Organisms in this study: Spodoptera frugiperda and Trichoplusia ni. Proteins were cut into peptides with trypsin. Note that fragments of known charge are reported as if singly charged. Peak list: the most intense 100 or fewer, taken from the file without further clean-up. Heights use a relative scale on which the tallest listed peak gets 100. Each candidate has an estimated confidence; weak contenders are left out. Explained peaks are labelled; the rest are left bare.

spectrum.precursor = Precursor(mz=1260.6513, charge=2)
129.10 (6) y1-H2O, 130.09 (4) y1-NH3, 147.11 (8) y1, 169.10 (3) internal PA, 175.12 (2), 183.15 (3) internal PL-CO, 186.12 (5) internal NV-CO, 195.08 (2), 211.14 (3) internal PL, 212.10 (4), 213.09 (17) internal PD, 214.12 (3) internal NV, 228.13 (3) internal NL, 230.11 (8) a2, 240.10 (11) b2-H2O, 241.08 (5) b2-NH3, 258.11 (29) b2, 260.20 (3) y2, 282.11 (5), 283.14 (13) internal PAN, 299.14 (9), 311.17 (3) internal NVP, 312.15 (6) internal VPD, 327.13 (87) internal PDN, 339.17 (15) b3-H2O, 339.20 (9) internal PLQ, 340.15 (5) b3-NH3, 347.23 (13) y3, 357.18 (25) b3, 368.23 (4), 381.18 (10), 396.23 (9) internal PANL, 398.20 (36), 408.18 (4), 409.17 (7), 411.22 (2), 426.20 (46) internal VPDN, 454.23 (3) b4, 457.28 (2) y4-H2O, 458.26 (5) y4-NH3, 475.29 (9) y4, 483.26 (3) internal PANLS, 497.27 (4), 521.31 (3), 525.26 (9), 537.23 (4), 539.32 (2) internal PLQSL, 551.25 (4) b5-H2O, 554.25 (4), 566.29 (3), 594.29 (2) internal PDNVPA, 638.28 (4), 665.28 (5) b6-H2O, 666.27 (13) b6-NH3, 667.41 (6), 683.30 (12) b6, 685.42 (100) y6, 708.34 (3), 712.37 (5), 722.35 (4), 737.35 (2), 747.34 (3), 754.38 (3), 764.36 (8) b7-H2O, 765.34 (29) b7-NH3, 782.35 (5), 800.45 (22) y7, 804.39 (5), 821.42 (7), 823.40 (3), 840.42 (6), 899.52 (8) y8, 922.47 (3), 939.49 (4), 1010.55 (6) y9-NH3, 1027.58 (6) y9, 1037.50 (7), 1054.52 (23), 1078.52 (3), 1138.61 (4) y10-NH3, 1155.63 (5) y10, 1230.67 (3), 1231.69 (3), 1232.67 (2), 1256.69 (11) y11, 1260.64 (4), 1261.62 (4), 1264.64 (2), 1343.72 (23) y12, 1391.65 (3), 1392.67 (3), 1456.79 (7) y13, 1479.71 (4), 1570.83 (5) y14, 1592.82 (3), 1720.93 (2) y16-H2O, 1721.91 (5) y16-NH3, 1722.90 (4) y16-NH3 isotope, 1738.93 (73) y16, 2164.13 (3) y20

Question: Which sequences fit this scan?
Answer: QEVPDNVPANLSTQQVDPLQSLK (99%)

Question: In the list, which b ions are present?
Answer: b2, b3, b4 and b6.